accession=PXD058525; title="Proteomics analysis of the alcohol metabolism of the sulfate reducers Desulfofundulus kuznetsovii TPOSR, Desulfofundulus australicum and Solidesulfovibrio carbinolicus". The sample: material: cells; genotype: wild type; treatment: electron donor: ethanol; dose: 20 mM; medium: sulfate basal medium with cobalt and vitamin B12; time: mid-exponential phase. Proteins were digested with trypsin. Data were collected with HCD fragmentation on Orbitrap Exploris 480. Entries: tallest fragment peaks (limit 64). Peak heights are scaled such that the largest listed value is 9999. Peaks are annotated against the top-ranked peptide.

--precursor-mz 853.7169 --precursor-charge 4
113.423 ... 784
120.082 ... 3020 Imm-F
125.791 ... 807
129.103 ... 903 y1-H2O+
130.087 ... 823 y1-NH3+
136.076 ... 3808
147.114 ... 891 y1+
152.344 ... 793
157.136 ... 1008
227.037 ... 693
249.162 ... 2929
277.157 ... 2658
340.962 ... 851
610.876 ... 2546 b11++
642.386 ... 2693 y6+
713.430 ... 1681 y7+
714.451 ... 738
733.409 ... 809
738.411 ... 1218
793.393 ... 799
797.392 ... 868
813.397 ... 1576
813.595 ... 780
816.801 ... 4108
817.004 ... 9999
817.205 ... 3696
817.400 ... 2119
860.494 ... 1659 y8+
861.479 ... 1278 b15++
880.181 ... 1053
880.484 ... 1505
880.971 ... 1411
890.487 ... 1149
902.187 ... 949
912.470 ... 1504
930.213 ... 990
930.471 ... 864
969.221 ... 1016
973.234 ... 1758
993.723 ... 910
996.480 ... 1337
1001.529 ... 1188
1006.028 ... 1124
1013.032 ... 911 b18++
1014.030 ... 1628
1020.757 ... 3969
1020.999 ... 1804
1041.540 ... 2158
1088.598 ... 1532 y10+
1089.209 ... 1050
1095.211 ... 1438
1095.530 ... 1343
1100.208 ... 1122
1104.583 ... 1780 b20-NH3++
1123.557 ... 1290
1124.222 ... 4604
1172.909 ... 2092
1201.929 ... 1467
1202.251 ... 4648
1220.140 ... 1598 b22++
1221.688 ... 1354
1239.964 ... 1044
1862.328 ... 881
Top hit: VLKEIRLDGPVPFEQGMDVTVDIFAPGEIVK
Probability correct: 0.90
Not ruled out: none in contention
Monoisotopic mass: 3410.8160 Da
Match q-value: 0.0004
Precursor neutral mass: 3410.838 Da
Order not shown by the fragments: V1-V11, P12-Q15, G16-D18, V19-V21, P26-V30